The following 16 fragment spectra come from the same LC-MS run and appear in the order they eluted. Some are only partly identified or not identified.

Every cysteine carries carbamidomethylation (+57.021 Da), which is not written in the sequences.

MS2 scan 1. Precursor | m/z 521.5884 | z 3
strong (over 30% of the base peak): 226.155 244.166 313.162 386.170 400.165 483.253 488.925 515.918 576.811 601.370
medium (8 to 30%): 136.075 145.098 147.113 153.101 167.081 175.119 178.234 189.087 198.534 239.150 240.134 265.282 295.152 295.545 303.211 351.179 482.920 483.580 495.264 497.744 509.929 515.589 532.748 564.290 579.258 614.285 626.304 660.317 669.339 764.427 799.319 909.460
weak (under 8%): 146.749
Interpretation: RSS(+79.97)PPGHYTQKPK, probability 85% / RS(+79.97)SPPGHYTQKPK, probability 10%
Same sequence; the site is what is uncertain.
Elemental formula: C65H104N21O22P | Mass error: +2.0 ppm | Precursor neutral mass: 1561.743 Da | Order not fixed by the main ion series: R1-S2, P4-H7, T9-K11
Peaks accounted for (first sequence):
mz,ion
136.08,imm Y
147.11,y1
226.16,y2-H2O
244.17,y2
313.16,b3-H3PO4
351.18,b7-H3PO4²⁺
400.17,b7²⁺
488.93,p-H3PO4³⁺
515.59,p-H2O³⁺
515.92,p-NH3³⁺
564.29,b6-H3PO4
576.81,y10²⁺
601.37,y5
660.32,y11²⁺
764.43,y6
799.32,b7

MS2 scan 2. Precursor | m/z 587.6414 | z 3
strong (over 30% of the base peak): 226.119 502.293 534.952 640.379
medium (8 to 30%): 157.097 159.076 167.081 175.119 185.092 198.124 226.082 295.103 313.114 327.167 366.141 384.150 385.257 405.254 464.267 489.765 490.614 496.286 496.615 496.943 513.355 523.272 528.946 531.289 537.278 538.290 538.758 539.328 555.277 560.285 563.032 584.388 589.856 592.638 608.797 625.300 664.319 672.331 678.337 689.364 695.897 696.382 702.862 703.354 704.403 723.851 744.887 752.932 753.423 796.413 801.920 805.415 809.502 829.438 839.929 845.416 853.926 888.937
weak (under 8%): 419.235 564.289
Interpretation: ASPQTTKAS(+79.97)PQAKPLR, probability 98%
Elemental formula: C72H126N23O26P | Mass error: +2.4 ppm | Precursor neutral mass: 1759.902 Da | Order not fixed by the main ion series: A1-S2, P3-Q4, T5-S9, P10-Q11, P14-L15
Peaks accounted for:
mz,ion
159.08,b2
175.12,y1
327.17,internal-PQT
385.26,y3
405.25,y7²⁺
513.36,y4
534.95,y14³⁺
539.33,y10-H3PO4²⁺
584.39,y5
589.86,y11-H3PO4²⁺
640.38,y12-H3PO4²⁺
689.36,y12²⁺
704.40,y13-H3PO4²⁺
744.89,y13-NH3²⁺
752.93,y14-H3PO4²⁺
801.92,y14²⁺
809.50,y7

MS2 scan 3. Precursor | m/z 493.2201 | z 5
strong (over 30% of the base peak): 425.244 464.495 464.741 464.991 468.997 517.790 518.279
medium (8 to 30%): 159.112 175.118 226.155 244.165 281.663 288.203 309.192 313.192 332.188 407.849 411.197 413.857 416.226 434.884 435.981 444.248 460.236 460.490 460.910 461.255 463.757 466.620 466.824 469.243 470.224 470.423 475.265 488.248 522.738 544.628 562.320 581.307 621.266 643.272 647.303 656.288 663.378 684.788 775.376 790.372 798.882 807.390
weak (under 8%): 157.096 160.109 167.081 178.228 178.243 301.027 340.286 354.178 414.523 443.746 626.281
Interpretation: ERREEQTDTS(+79.97)DGESVTHHIR, probability 45% / ERREEQTDT(+79.97)SDGESVTHHIR, probability 35% / ERREEQTDTSDGES(+79.97)VTHHIR, probability 5% / ERREEQT(+79.97)DTSDGESVTHHIR, probability 5%
Same sequence; the site is what is uncertain.
Precursor neutral mass: 2461.064 Da
Peaks accounted for (first sequence):
mz,ion
175.12,y1
281.66,y4²⁺
288.20,y2
332.19,y5²⁺
416.23,y7-H2O²⁺
425.24,y7²⁺
518.28,y9²⁺
522.74,b8²⁺
562.32,y4
663.38,y5

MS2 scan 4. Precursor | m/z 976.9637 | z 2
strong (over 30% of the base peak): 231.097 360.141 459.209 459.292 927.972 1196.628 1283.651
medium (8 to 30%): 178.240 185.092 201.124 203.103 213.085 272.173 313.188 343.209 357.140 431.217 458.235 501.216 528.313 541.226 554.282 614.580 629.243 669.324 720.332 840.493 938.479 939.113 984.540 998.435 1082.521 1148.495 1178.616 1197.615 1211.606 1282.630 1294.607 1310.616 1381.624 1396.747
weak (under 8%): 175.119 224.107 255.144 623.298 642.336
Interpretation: TEEVLSPDGSPSKS(+79.97)PSKK, probability 95%
Elemental formula: C79H134N21O34P | Mass error: -0.6 ppm | Precursor neutral mass: 1951.913 Da | Order not fixed by the main ion series: T1-E2, P7-D8, G9-S10, P11-S14, P15-K18
Peaks accounted for:
mz,ion
185.09,internal-SP
201.12,internal-LS
203.10,a2
213.09,b2-H2O
231.10,b2
313.19,internal-PSK
357.14,internal-SPDG
360.14,b3
431.22,a4
459.21,b4
459.29,y4
528.31,y5-H3PO4
541.23,internal-PDGSPS
554.28,b5-H2O
642.34,y13-H3PO4²⁺
840.49,y8-H3PO4
927.97,p-H3PO4²⁺
938.48,y8
984.54,y10-H3PO4
1082.52,y10
1196.63,y12-H3PO4
1283.65,y13-H3PO4
1294.61,y12
1310.62,b13-NH3
1381.62,y13
1396.75,y14-H3PO4

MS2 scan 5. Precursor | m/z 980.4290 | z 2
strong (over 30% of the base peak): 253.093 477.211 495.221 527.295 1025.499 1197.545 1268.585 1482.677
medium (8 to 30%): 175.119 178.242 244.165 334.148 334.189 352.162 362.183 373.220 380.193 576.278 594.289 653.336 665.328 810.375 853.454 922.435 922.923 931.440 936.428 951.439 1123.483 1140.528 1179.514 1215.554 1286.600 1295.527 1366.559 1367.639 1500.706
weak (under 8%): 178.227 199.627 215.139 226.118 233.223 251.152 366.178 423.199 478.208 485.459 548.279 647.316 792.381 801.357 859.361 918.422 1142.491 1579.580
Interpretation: EIHDVAGDGDSLGS(+79.97)PGPTR, probability 98%
Elemental formula: C77H123N24O34P | Mass error: +3.2 ppm | Precursor neutral mass: 1958.843 Da | Order not fixed by the main ion series: E1-I2, G7-D8, G9-D10, S11-S14, P15-G16, P17-T18
Peaks accounted for:
mz,ion
175.12,y1
215.14,a2
251.15,internal-IH
253.09,internal-HD
352.16,internal-HDV
362.18,b3-H2O
366.18,internal-IHD
373.22,y3
380.19,b3
423.20,internal-HDVA
477.21,b4-H2O
495.22,b4
527.30,y5
576.28,b5-H2O
594.29,b5
647.32,b6-H2O
653.34,y7-H3PO4
665.33,b6
810.38,y17-H3PO4²⁺
853.45,y9-H3PO4
859.36,y17²⁺
931.44,p-H3PO4²⁺
951.44,y9
1025.50,y11-H3PO4
1123.48,y11
1140.53,y12-H3PO4
1197.55,y13-H3PO4
1268.59,y14-H3PO4
1295.53,y13
1366.56,y14
1482.68,y16-H3PO4

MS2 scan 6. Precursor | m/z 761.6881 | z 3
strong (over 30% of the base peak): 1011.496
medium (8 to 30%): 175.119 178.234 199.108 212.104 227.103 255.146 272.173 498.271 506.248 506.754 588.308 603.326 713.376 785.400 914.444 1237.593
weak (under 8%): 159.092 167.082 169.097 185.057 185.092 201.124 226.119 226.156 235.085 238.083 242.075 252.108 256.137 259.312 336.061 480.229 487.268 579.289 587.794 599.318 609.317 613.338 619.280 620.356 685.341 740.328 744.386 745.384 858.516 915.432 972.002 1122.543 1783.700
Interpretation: EGS(+79.97)PKKQPNPEPEWTPEPR, probability 90%
Elemental formula: C97H148N27O35P | Mass error: +2.4 ppm | Precursor neutral mass: 2282.042 Da | Order not fixed by the main ion series: E1-N9, P10-E11, P16-E17
Peaks accounted for:
mz,ion
159.09,imm W
175.12,y1
199.11,internal-TP
212.10,internal-PN
226.12,internal-QP
226.16,internal-PK
227.10,internal-PE
255.15,y2-NH3
272.17,y2
336.06,b3-H2O
498.27,y4
506.25,y8²⁺
506.75,y8²⁺ M+1
587.79,b11-H3PO4²⁺
599.32,y5
740.33,internal-PEPEWT
785.40,y6
914.44,y7
1011.50,y8
1237.59,y10

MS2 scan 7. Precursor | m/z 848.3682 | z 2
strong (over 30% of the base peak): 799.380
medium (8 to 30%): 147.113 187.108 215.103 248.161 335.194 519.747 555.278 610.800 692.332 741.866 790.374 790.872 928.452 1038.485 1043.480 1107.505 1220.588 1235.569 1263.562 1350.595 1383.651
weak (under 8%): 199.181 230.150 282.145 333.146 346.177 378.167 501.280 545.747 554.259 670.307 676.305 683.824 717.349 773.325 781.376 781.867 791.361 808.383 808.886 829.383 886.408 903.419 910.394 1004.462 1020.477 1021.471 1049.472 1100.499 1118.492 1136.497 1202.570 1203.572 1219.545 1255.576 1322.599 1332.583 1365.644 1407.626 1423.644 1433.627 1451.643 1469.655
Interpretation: DVYLS(+79.97)PRDDGYSTK, probability 99%
Elemental formula: C70H107N18O29P | Mass error: +1.7 ppm | Precursor neutral mass: 1694.722 Da | Order not fixed by the main ion series: D1-V2, L4-S5, P6-D8, G10-Y11
Peaks accounted for:
mz,ion
147.11,y1
187.11,a2
215.10,b2
230.15,y2-H2O
248.16,y2
335.19,y3
378.17,b3
519.75,y9²⁺
554.26,y10-H3PO4²⁺
555.28,y5
610.80,y11-H3PO4²⁺
670.31,y6
692.33,y12-H3PO4²⁺
741.87,y13-H3PO4²⁺
799.38,p-H3PO4²⁺
928.45,b8-H3PO4
1020.48,y9-H2O
1038.49,y9
1043.48,b9-H3PO4
1100.50,b10-H3PO4
1107.51,y10-H3PO4
1220.59,y11-H3PO4
1263.56,b11-H3PO4
1350.60,b12-H3PO4
1383.65,y12-H3PO4
1451.64,b13-H3PO4

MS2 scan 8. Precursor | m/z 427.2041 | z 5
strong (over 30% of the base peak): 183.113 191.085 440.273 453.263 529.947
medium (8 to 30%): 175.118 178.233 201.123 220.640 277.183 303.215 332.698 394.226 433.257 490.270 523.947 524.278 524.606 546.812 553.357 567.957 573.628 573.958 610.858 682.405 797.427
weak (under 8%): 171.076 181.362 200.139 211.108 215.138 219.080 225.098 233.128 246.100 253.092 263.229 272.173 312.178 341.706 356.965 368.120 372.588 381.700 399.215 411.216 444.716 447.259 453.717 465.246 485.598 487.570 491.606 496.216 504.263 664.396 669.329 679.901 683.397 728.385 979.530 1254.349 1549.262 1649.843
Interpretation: EVSMDDHKLS(+79.97)LDELHRK, probability 99%
Elemental formula: C86H143N26O33PS | Mass error: +3.4 ppm | Precursor neutral mass: 2130.984 Da | Order not fixed by the main ion series: E1-D6, H7-L11, R16-K17
Peaks accounted for:
mz,ion
201.12,a2
211.11,b2-H2O
220.64,y3²⁺
277.18,y4²⁺
303.22,y2
332.70,y5-H2O²⁺
341.71,y5²⁺
368.12,internal-DDH
399.22,y6²⁺
440.27,y3
490.27,y8-H3PO4²⁺
496.22,internal-DDHK
546.81,y9-H3PO4²⁺
553.36,y4
610.86,y10-H3PO4²⁺
664.40,y5-H2O
682.41,y5
728.39,y11²⁺
797.43,y6
979.53,y8-H3PO4

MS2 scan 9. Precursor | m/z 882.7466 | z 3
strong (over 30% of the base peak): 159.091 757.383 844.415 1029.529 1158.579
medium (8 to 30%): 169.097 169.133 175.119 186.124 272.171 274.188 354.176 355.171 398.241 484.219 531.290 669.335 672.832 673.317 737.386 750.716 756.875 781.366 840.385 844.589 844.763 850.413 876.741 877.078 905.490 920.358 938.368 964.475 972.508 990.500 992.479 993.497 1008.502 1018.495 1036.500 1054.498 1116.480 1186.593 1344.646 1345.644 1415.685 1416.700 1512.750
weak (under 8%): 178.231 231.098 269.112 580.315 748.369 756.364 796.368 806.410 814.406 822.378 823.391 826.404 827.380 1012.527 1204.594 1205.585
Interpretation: ETS(+79.97)PTRGEPVPAWEGKSPEQEVR, probability 85% / ETSPT(+79.97)RGEPVPAWEGKSPEQEVR, probability 15%
Same sequence; the site is what is uncertain.
Elemental formula: C110H173N32O42P | Mass error: +2.2 ppm | Precursor neutral mass: 2645.218 Da | Order not fixed by the main ion series: E1-T2, S3-E8, P18-E19, Q20-E21
Peaks accounted for (first sequence):
mz,ion
159.09,imm W
169.10,internal-PA
175.12,y1
186.12,internal-GK
231.10,b2
274.19,y2
484.22,internal-PAWE
531.29,y4
669.34,internal-PAWEGK
672.83,y11²⁺
748.37,y13-NH3²⁺
756.88,y13²⁺
757.38,y6
806.41,y14²⁺
826.40,y7-H2O
827.38,y7-NH3
840.39,b8-H3PO4
844.42,y7
876.74,p-H2O³⁺
877.08,p-NH3³⁺
920.36,b8-H2O
938.37,b8
972.51,y8
1029.53,y9
1036.50,b10-H3PO4
1116.48,b10-H2O
1158.58,y10
1204.59,b12-H3PO4
1344.65,y11
1345.64,y11 M+1
1415.69,y12
1416.70,y12 M+1
1512.75,y13

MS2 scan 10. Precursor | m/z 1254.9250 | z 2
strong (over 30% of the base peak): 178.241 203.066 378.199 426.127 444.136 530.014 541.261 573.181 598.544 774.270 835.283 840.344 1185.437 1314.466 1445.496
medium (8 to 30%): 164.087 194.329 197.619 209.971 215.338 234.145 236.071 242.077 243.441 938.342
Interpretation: DSGSDEDFLMEDDDDS(+79.97)DYGSSK, probability 90%
Elemental formula: C96H138N23O52PS | Mass error: +1.4 ppm | Precursor neutral mass: 2507.835 Da | Order not fixed by the main ion series: D1-S2, G3-D17, G19-S20, S21-K22
Peaks accounted for:
mz,ion
203.07,b2
234.15,y2
242.08,b3-H2O
378.20,y4
444.14,b5-H2O
541.26,y5
573.18,b6-H2O
835.28,b8-H2O
840.34,y8-H3PO4
1185.44,y11-H3PO4
1314.47,y12-H3PO4
1445.50,y13-H3PO4

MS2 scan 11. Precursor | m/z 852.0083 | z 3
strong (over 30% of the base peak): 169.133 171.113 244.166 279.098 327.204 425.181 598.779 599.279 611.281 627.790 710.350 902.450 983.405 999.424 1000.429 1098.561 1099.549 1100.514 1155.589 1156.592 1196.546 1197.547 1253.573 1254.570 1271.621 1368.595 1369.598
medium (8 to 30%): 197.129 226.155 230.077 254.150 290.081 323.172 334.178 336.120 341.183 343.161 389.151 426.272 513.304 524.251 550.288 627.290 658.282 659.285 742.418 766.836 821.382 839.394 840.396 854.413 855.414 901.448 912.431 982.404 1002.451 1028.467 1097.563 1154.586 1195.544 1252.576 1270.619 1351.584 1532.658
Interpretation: CEASNIVGKAHSDYM(+15.99)LYVY(+79.97)GT(+79.97), probability 30% / CEASNIVGKAHSDYM(+15.99)LY(+79.97)VYGT(+79.97), probability 20% / CEASNIVGKAHSDYM(+15.99)LY(+79.97)VY(+79.97)GT, probability 10%
Same sequence; the site is what is uncertain.
Precursor neutral mass: 2553.003 Da
Peaks accounted for (first sequence):
mz,ion
627.79,b12²⁺
766.84,b14²⁺
1254.57,b12
1351.58,b13-H2O
1369.60,b13
1532.66,b14

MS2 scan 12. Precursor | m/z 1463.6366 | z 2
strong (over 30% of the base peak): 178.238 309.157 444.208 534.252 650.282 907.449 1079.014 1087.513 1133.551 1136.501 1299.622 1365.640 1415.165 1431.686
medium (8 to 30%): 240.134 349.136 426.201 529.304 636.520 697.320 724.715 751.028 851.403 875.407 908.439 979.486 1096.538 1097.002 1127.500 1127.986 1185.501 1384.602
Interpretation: TGDLGIPPNPEDRS(+79.97)PS(+79.97)PEPIYNSEGK, probability 90%
Elemental formula: C119H186N32O50P2 | Mass error: +4.0 ppm | Precursor neutral mass: 2925.259 Da | Order not fixed by the main ion series: T1-G2, D3-G5, P7-S16, P17-E18, P19-I20, N22-K26
Peaks accounted for:
mz,ion
309.16,internal-PPN
426.20,b5-H2O
444.21,b5
534.25,y5
650.28,internal-PPNPED
697.32,y6
907.45,y8
1133.55,y10
1136.50,y20-H3PO4²⁺
1185.50,y20²⁺
1299.62,y12-H3PO4
1384.60,y24²⁺
1431.69,b14-H3PO4

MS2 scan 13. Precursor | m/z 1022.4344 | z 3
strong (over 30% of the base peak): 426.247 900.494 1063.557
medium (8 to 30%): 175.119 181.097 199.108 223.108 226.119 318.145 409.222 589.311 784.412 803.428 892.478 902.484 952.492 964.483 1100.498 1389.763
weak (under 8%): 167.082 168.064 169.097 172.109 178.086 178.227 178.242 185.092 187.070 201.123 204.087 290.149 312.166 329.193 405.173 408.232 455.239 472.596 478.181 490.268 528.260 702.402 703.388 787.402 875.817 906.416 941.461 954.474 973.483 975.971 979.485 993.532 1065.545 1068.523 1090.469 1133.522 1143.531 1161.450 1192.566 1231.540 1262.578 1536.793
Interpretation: YSPGYCSSDS(+79.97)PLDS(+79.97)PTKYPTLYPPGR, probability 90%
Elemental formula: C130H191N31O49P2S | Mass error: +6.9 ppm | Precursor neutral mass: 3064.281 Da | Order not fixed by the main ion series: Y1-G4, Y5-S10, P11-S14, P15-K17, P19-T20, P24-G25
Peaks accounted for:
mz,ion
167.08,internal-SP-H2O
175.12,y1
181.10,internal-PT-H2O
185.09,internal-SP
199.11,internal-PT
223.11,a2
312.17,y3-NH3
318.15,internal-PGY
329.19,y3
405.17,b4
409.22,y4-NH3
426.25,y4
490.27,internal-PTKY
589.31,y5
702.40,y6
787.40,y14-H3PO4²⁺
892.48,y16-H3PO4²⁺
900.49,y8
941.46,y16²⁺
975.97,y17-H3PO4²⁺
1063.56,y9
1389.76,y12

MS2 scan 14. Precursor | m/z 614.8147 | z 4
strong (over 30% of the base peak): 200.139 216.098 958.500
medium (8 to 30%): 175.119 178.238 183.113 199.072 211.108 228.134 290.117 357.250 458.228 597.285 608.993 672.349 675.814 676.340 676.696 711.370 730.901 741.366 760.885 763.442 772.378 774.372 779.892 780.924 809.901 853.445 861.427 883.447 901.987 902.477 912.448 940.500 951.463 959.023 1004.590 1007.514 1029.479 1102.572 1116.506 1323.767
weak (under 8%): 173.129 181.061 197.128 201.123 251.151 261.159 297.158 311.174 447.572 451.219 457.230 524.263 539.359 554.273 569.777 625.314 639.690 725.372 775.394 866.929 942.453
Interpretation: NLSQIENVHGYVLQSHIS(+79.97)PLK, probability 85%
Elemental formula: C106H171N30O35P | Mass error: +1.5 ppm | Precursor neutral mass: 2455.230 Da | Order not fixed by the main ion series: N1-L2, S3-Q4, I5-V8, G10-V12, L13-Q14, S15-S18, P19-K21
Peaks accounted for:
mz,ion
173.13,internal-LS-CO
183.11,internal-LS-H2O
200.14,a2
201.12,internal-LS
211.11,b2-NH3
216.10,internal-SQ
228.13,b2
251.15,internal-HI
297.16,b3-H2O
357.25,y3
458.23,internal-SQIE
539.36,y5-H3PO4
711.37,y12²⁺
725.37,b13-H2O²⁺
730.90,y13-H3PO4²⁺
763.44,y7-H3PO4
779.89,y13²⁺
861.43,y7
901.99,y16-H3PO4²⁺
942.45,y16-NH3²⁺
958.50,b17-NH3²⁺
1004.59,y9-H3PO4
1007.51,y17²⁺
1102.57,y9

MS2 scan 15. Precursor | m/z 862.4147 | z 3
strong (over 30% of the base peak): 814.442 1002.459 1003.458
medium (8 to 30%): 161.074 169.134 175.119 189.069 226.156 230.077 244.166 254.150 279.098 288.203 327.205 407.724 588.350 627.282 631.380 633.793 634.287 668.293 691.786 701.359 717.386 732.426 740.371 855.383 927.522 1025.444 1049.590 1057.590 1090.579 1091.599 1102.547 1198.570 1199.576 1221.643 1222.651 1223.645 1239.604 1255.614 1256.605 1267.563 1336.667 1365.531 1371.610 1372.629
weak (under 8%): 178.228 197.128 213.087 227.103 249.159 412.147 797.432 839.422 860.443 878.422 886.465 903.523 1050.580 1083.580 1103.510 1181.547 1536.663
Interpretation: QNS(+79.97)ATERADSIEIYIPEAQTRL, probability 55% / QNSATERADS(+79.97)IEIYIPEAQTRL, probability 20% / QNSAT(+79.97)ERADSIEIYIPEAQTRL, probability 15%
Same sequence; the site is what is uncertain.
Precursor neutral mass: 2584.222 Da
Peaks accounted for (first sequence):
mz,ion
288.20,y2
407.72,y7²⁺
588.35,y5
691.79,b12²⁺
717.39,y6
814.44,y7
927.52,y8
1090.58,y9
1365.53,b12-NH3

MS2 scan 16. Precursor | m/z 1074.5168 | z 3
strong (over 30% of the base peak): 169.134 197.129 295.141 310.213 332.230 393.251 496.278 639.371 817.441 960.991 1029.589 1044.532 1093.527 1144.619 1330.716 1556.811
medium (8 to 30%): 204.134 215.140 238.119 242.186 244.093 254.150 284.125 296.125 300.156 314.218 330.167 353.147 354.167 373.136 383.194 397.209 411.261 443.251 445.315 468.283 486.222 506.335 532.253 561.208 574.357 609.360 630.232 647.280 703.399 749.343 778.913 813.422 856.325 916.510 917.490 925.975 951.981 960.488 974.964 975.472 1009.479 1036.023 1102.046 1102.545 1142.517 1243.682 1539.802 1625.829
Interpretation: ADLPVITIDPAS(+79.97)PQS(+79.97)PESVDLVNEELKGK, probability 99%
Elemental formula: C134H223N33O54P2 | Mass error: +2.9 ppm | Precursor neutral mass: 3220.529 Da | Order not fixed by the main ion series: A1-L3, T7-D9, P10-S12, P13-S15, P16-E17, G28-K29
Peaks accounted for:
mz,ion
169.13,internal-PV-CO
197.13,internal-PV
204.13,y2
215.14,internal-IT
242.19,internal-LK
244.09,internal-NE
284.13,internal-DPA
300.16,b3
310.21,internal-LPV
314.22,y3-H2O
330.17,internal-TID
332.23,y3
373.14,internal-NEE
397.21,b4
411.26,internal-PVIT
443.25,internal-ITID
445.32,y4
468.28,a5
486.22,internal-NEEL
496.28,b5
561.21,internal-PAS(+79.97)PQ
574.36,y5
609.36,b6
639.37,internal-PVITID
703.40,y6
778.91,y14²⁺
813.42,y15-H3PO4²⁺
817.44,y7
916.51,y8
925.98,y17-H3PO4²⁺
974.96,y17²⁺
975.47,y17²⁺ M+1
1009.48,y18-H3PO4²⁺
1029.59,y9
1093.53,y20-H3PO4²⁺
1142.52,y20²⁺
1144.62,y10
1243.68,y11
1330.72,y12
1539.80,y14-NH3
1556.81,y14
1625.83,y15-H3PO4

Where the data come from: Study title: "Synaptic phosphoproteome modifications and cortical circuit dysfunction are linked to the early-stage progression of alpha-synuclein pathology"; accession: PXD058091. The biological material was derived from Mus musculus. Sample details: strain: C57; material: sensorimotor cortex homogenate; treatment: monomeric alpha-synuclein (control); time: 3 months post-injection; extract: phosphopeptide enrichment (PolyMAC). Cleaved with trypsin. Setup: Orbitrap Fusion Lumos, HCD.